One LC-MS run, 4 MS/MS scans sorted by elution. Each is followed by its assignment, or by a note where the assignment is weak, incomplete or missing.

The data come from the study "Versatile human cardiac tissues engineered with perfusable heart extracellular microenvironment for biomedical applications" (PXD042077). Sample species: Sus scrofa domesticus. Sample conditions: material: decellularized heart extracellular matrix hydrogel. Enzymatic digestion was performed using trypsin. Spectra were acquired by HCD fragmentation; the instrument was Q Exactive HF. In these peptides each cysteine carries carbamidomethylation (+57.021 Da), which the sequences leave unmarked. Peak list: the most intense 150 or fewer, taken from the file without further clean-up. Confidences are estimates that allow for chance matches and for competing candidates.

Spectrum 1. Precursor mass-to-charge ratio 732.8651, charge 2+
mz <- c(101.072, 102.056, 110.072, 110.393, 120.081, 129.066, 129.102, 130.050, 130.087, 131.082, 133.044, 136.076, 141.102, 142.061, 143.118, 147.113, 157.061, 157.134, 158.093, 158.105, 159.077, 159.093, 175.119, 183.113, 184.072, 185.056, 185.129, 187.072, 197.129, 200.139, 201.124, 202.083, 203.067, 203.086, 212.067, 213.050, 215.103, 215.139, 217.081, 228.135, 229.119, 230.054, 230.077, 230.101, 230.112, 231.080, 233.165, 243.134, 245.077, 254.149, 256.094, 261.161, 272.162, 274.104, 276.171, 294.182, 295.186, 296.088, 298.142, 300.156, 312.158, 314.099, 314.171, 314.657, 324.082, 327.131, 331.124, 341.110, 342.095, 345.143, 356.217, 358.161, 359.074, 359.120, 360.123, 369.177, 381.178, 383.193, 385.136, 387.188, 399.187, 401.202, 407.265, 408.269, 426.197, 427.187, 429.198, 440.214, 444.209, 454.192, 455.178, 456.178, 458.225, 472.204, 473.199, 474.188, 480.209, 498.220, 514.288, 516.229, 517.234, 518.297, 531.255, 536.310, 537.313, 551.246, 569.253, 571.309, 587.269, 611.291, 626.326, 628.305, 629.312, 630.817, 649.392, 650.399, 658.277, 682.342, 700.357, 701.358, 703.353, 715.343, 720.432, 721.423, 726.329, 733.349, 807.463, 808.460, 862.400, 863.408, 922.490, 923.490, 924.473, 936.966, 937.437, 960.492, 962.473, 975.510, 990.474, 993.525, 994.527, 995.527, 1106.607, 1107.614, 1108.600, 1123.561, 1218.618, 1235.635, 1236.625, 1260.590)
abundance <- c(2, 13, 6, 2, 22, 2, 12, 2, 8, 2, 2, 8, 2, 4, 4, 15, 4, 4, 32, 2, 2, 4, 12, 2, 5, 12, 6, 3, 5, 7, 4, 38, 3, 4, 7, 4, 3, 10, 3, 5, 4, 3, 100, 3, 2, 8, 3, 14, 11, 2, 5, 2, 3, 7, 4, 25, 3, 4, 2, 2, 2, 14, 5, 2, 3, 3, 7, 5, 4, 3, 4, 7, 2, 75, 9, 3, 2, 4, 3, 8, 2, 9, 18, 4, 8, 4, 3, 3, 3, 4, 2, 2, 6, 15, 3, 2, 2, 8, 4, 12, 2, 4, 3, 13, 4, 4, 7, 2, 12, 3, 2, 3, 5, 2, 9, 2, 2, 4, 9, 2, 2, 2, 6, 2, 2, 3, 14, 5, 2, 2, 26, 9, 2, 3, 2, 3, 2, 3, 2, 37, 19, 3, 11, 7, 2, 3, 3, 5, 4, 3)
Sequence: DGGEIRSMPLDFK (likely)
Peak labels: 102.056 immonium E | 120.081 immonium F | 129.102 y1-H2O | 130.087 y1-NH3 | 147.113 y1 | 159.077 int. GE-CO | 187.072 int. GE | 201.124 int. LD-CO | 202.083 a3 | 203.086 a3 M+1 | 212.067 b3-H2O | 215.139 int. EI-CO | 229.119 int. LD | 230.077 b3 | 231.080 b3 M+1 | 243.134 int. EI | 276.171 y2-H2O | 294.182 y2 | 295.186 y2 M+1 | 300.156 int. GEI | 314.657 b6++ | 331.124 a4 | 341.110 b4-H2O | 359.120 b4 | 360.123 b4 M+1 | 444.209 a5 | 454.192 b5-H2O | 472.204 b5 | 628.305 b6 | 715.343 b7 | 975.510 y8-H2O | 993.525 y8 | 994.527 y8 M+1 | 995.527 y8 M+2 | 1106.607 y9 | 1107.614 y9 M+1 | 1218.618 y10-NH3

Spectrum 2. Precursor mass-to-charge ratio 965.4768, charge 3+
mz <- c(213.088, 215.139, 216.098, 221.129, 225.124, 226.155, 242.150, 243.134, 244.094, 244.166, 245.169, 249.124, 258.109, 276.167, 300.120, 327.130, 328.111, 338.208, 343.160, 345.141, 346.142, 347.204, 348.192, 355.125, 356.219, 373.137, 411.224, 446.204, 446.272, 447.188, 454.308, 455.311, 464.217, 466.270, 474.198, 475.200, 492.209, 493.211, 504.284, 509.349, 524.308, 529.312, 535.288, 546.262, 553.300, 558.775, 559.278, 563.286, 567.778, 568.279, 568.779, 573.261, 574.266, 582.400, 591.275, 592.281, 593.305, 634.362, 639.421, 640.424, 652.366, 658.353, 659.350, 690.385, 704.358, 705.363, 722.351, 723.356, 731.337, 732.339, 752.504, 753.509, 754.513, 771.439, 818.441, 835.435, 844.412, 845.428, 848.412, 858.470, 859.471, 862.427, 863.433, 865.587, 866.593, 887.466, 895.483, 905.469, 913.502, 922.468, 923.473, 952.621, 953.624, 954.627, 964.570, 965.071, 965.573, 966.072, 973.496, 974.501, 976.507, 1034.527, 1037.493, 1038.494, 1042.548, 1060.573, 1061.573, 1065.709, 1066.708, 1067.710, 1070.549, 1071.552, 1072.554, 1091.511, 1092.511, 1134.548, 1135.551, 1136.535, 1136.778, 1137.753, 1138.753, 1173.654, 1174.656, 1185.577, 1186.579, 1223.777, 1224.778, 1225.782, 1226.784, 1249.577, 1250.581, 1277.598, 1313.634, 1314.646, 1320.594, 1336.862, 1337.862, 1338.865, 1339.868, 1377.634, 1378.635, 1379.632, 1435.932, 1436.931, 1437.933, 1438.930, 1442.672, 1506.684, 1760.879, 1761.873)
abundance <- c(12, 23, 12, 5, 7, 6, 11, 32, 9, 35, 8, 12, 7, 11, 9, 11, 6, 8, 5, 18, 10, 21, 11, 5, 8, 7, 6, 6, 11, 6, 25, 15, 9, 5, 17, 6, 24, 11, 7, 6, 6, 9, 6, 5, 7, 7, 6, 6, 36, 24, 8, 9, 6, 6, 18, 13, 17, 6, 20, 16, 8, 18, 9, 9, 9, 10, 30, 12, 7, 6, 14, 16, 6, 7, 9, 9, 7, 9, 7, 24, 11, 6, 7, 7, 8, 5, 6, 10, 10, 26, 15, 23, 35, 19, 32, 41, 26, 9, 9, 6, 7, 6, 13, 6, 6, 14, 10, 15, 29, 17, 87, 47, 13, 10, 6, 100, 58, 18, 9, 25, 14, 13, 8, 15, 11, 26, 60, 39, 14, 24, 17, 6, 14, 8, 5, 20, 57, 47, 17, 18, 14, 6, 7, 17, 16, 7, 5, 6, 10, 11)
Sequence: ELIQSVKDFLSQEGADPDSIEM(ox)VATR (confident)
PTMs: oxidation on M22
Precursor mass error: +2.4 ppm
Cleavages seen: 17 of 25
Stretches of unproven order: E1-L2, Q4-D8, S11-Q12, G14-A15, T25-R26
Peak labels: 215.139 a2 | 225.124 b2-H2O | 243.134 b2 | 258.109 int. EGA | 276.167 y2 | 300.120 int. PDS | 338.208 b3-H2O | 347.204 y3 | 348.192 int. FLS | 356.219 b3 | 373.137 int. EGAD | 446.272 y4 | 447.188 int. EM(ox)VA | 466.270 b4-H2O | 504.284 int. KDFL | 529.312 y5-CH4SO | 553.300 b5-H2O | 558.775 y10-H2O++ | 559.278 y10-H2O++ M+1 | 567.778 y10++ | 568.279 y10++ M+1 | 568.779 y10++ M+2 | 593.305 y5 | 652.366 b6-H2O | 658.353 y6-CH4SO | 722.351 y6 | 723.356 y6 M+1 | 771.439 y7-CH4SO | 835.435 y7 | 858.470 y8-CH4SO | 859.471 y8-CH4SO M+1 | 895.483 b8-H2O | 913.502 b8 | 922.468 y8 | 923.473 y8 M+1 | 973.496 y9-CH4SO | 974.501 y9-CH4SO M+1 | 1037.493 y9 | 1038.494 y9 M+1 | 1060.573 b9 | 1061.573 b9 M+1 | 1070.549 y10-CH4SO | 1071.552 y10-CH4SO M+1 | 1072.554 y10-CH4SO M+2 | 1134.548 y10 | 1135.551 y10 M+1 | 1173.654 b10 | 1174.656 b10 M+1 | 1185.577 y11-CH4SO | 1186.579 y11-CH4SO M+1 | 1249.577 y11 | 1250.581 y11 M+1 | 1313.634 y13-CH4SO | 1314.646 y13-CH4SO M+1 | 1377.634 y13 | 1378.635 y13 M+1 | 1379.632 y13 M+2 | 1442.672 y14-CH4SO | 1506.684 y14 | 1760.879 b16 | 1761.873 b16 M+1
Another precursor seems to contribute: AGDTFVLSAISILGKPLPK/2 at m/z 964.07, with 244.094 b3 | 244.166 y2 | 345.141 b4 | 492.209 b5 | 582.400 y5 | 591.275 b6 | 639.421 y6 | 704.358 b7 | 752.504 y7 | 862.427 b9 | 865.587 y8 | 952.621 y9 | 1065.709 y10 | 1223.777 y12 | 1336.862 y13 | 1435.932 y14

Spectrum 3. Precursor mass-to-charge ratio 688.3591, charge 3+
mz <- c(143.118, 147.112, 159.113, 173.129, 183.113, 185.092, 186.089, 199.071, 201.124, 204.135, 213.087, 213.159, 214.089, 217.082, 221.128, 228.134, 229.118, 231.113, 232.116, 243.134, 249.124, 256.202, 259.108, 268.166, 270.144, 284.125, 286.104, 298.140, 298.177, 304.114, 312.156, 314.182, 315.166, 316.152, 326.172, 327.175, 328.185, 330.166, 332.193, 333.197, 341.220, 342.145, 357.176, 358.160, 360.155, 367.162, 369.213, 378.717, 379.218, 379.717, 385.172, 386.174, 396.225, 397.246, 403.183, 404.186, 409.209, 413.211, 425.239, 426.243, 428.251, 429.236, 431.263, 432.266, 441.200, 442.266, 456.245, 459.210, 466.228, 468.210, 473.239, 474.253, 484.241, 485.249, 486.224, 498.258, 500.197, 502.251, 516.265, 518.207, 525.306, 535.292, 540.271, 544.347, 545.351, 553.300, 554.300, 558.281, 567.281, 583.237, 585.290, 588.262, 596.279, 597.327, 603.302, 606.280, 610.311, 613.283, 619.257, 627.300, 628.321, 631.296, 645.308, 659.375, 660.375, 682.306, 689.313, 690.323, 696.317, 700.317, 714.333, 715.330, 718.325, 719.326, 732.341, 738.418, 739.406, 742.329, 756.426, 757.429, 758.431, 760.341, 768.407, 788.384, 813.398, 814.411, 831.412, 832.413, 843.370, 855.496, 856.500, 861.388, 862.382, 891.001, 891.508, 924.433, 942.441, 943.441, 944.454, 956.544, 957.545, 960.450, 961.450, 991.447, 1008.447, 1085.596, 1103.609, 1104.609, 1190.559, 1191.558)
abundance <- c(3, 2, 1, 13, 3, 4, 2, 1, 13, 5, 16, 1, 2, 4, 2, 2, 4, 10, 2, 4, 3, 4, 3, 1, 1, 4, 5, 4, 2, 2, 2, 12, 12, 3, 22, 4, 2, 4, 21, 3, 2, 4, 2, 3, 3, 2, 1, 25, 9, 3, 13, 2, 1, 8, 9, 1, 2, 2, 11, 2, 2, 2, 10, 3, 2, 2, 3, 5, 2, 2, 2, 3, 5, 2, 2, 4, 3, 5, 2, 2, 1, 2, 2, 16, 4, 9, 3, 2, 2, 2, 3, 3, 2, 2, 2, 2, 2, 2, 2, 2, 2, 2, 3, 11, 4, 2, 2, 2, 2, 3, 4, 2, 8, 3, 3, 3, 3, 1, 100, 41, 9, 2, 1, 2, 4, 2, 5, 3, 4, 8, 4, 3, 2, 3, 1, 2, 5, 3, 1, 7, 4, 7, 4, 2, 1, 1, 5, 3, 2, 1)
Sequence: VTDSVTDLEFTVPDLVQGK (confident)
PTMs: none
Precursor mass error: +4.1 ppm
Cleavages seen: 17 of 18
Stretches of unproven order: V1-T2
Peak labels: 147.112 y1 | 173.129 a2 | 183.113 b2-H2O | 185.092 int. PD-CO | 186.089 int. QG | 199.071 int. TD-H2O | 201.124 b2 | 204.135 y2 | 213.087 int. PD | 213.159 int. LV | 214.089 int. PD M+1 | 217.082 int. TD | 221.128 int. FT-CO | 228.134 int. VQ | 229.118 int. DL | 231.113 int. FT-H2O | 232.116 int. FT-H2O M+1 | 243.134 int. LE | 249.124 int. FT | 286.104 int. TDS-H2O | 298.140 b3-H2O | 298.177 int. TVP | 304.114 int. TDS | 312.156 int. VPD | 314.182 y3-H2O | 315.166 y3-NH3 | 316.152 b3 | 326.172 int. PDL | 327.175 int. PDL M+1 | 328.185 int. DLV | 330.166 int. TDL | 332.193 y3 | 333.197 y3 M+1 | 341.220 int. LVQ | 358.160 int. DLE | 378.717 y7++ | 379.218 y7++ M+1 | 379.717 y7++ M+2 | 385.172 b4-H2O | 386.174 b4-H2O M+1 | 403.183 b4 | 404.186 b4 M+1 | 425.239 int. VPDL | 426.243 int. VPDL M+1 | 428.251 y8++ | 429.236 int. VTDL | 431.263 y4 | 432.266 y4 M+1 | 456.245 int. DLVQ | 459.210 int. TDLE | 474.253 a5 | 484.241 b5-H2O | 485.249 b5-H2O M+1 | 502.251 b5 | 544.347 y5 | 545.351 y5 M+1 | 553.300 int. PDLVQ | 554.300 int. PDLVQ M+1 | 585.290 b6-H2O | 603.302 b6 | 659.375 y6 | 660.375 y6 M+1 | 700.317 b7-H2O | 718.325 b7 | 719.326 b7 M+1 | 738.418 y7-H2O | 739.406 y7-NH3 | 756.426 y7 | 757.429 y7 M+1 | 758.431 y7 M+2 | 813.398 b8-H2O | 831.412 b8 | 832.413 b8 M+1 | 855.496 y8 | 856.500 y8 M+1 | 942.441 b9-H2O | 943.441 b9-H2O M+1 | 956.544 y9 | 957.545 y9 M+1 | 960.450 b9 | 961.450 b9 M+1 | 1085.596 y10-H2O | 1103.609 y10 | 1104.609 y10 M+1 | 1190.559 b11-H2O | 1191.558 b11-H2O M+1

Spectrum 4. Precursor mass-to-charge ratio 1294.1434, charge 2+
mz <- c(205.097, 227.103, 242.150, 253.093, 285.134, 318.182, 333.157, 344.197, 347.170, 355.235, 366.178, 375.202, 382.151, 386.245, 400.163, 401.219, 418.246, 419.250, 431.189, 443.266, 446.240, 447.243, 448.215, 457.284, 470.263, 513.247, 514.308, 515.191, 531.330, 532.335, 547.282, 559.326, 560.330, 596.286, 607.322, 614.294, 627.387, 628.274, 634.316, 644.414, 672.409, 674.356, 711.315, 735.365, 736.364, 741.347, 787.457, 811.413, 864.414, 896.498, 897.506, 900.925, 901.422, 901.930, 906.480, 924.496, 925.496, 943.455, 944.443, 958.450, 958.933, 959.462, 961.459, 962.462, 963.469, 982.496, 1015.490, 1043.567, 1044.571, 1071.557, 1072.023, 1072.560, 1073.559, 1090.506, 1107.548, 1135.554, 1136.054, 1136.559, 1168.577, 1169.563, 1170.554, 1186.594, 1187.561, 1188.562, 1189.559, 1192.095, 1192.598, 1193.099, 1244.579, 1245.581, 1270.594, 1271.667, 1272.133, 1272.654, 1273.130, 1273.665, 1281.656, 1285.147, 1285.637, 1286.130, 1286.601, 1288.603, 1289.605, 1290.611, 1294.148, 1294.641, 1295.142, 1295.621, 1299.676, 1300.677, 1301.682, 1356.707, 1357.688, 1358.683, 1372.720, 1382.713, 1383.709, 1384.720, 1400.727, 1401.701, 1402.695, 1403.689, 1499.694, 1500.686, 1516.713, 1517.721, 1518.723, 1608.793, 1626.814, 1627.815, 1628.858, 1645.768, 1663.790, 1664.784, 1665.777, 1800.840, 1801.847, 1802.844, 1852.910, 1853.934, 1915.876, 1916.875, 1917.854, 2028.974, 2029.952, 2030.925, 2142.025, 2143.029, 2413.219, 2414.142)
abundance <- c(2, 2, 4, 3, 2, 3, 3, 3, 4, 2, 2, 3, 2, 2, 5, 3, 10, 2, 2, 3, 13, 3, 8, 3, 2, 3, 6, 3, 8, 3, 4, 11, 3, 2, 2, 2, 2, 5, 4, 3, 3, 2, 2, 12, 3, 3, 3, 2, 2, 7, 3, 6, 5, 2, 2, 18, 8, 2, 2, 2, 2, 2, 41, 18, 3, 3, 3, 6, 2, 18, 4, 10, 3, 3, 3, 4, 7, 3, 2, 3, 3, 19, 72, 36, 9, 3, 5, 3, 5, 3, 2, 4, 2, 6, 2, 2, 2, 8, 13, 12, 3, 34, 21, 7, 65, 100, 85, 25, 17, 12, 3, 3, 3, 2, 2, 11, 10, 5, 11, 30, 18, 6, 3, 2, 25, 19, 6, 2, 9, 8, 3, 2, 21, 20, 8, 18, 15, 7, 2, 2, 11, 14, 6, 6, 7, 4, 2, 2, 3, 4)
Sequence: GFLGALLDHFDITPEPETSVTGDR (confident)
PTMs: none
Precursor mass error: +4.7 ppm
Cleavages seen: 20 of 23
Stretches of unproven order: G1-F2, G22-R24
Peak labels: 205.097 b2 | 227.103 int. PE | 242.150 int. LGA | 253.093 int. DH | 285.134 int. HF | 318.182 b3 | 347.170 y3 | 355.235 int. LGAL | 366.178 int. LDH | 375.202 b4 | 400.163 int. DHF | 418.246 a5 | 419.250 a5 M+1 | 431.189 y4-NH3 | 446.240 b5 | 447.243 b5 M+1 | 448.215 y4 | 513.247 int. LDHF | 515.191 int. DHFD | 531.330 a6 | 532.335 a6 M+1 | 547.282 y5 | 559.326 b6 | 560.330 b6 M+1 | 634.316 y6 | 644.414 a7 | 672.409 b7 | 735.365 y7 | 736.364 y7 M+1 | 864.414 y8 | 896.498 a9 | 897.506 a9 M+1 | 900.925 y16++ | 901.422 y16++ M+1 | 901.930 y16++ M+2 | 906.480 b9-H2O | 924.496 b9 | 925.496 b9 M+1 | 943.455 y9-H2O | 944.443 y9-NH3 | 958.450 y17++ | 961.459 y9 | 962.462 y9 M+1 | 963.469 y9 M+2 | 1043.567 a10 | 1044.571 a10 M+1 | 1071.557 b10 | 1072.560 b10 M+1 | 1073.559 b10 M+2 | 1090.506 y10 | 1135.554 y21++ | 1136.054 y21++ M+1 | 1136.559 y21++ M+2 | 1168.577 b11-H2O | 1169.563 y11-H2O | 1186.594 b11 | 1187.561 y11 | 1188.562 y11 M+1 | 1189.559 y11 M+2 | 1192.095 y22++ | 1192.598 y22++ M+1 | 1193.099 y22++ M+2 | 1270.594 y12-H2O | 1281.656 b12-H2O | 1285.147 precursor-H2O++ | 1288.603 y12 | 1289.605 y12 M+1 | 1290.611 y12 M+2 | 1294.148 precursor++ | 1294.641 precursor++ M+1 | 1295.142 precursor++ M+2 | 1299.676 b12 | 1300.677 b12 M+1 | 1301.682 b12 M+2 | 1372.720 a13 | 1382.713 b13-H2O | 1383.709 b13-H2O M+1 | 1384.720 b13-H2O M+2 | 1400.727 b13 | 1401.701 y13 | 1402.695 y13 M+1 | 1403.689 y13 M+2 | 1499.694 y14-NH3 | 1500.686 y14-NH3 M+1 | 1516.713 y14 | 1517.721 y14 M+1 | 1518.723 y14 M+2 | 1608.793 b15-H2O | 1626.814 b15 | 1627.815 b15 M+1 | 1645.768 y15-H2O | 1663.790 y15 | 1664.784 y15 M+1 | 1665.777 y15 M+2 | 1800.840 y16 | 1801.847 y16 M+1 | 1802.844 y16 M+2 | 1852.910 b17 | 1915.876 y17 | 1916.875 y17 M+1 | 2028.974 y18 | 2142.025 y19 | 2143.029 y19 M+1